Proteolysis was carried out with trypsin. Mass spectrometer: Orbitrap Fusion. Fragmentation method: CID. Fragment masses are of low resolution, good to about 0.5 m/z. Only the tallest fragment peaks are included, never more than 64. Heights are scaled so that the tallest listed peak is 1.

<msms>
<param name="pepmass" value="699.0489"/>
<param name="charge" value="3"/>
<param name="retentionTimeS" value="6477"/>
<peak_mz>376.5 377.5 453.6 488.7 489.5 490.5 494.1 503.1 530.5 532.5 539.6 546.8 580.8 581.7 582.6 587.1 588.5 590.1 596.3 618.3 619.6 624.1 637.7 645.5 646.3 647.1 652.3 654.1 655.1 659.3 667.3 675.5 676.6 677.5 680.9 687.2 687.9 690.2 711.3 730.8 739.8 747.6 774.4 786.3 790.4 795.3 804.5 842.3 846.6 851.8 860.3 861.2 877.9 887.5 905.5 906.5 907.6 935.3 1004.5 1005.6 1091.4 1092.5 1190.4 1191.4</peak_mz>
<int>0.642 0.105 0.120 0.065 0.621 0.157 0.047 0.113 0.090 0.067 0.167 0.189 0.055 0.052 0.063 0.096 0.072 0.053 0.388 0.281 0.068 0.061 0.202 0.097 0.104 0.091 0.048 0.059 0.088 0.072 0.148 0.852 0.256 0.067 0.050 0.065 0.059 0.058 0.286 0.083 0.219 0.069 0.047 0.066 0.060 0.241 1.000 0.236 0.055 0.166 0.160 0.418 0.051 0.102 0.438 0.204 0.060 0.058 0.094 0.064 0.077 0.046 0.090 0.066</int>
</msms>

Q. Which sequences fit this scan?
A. {"IDADK(+229.16)DGFVTEGELK(+229.16)": "99%"}

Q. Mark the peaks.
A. 376.5 [y1], 377.5 [y1 isotope], 453.6 [y6++], 489.5 [y2], 490.5 [y2 isotope], 503.1 [y7++], 546.8 [b8++], 587.1 [b9-H2O++], 596.3 [b9++], 618.3 [y3], 637.7 [b10-H2O++], 646.3 [b10++], 675.5 [y4], 676.6 [y4 isotope], 711.3 [b11++], 739.8 [b12++], 804.5 [y5], 887.5 [b6], 905.5 [y6], 906.5 [y6 isotope], 1004.5 [y7], 1005.6 [y7 isotope]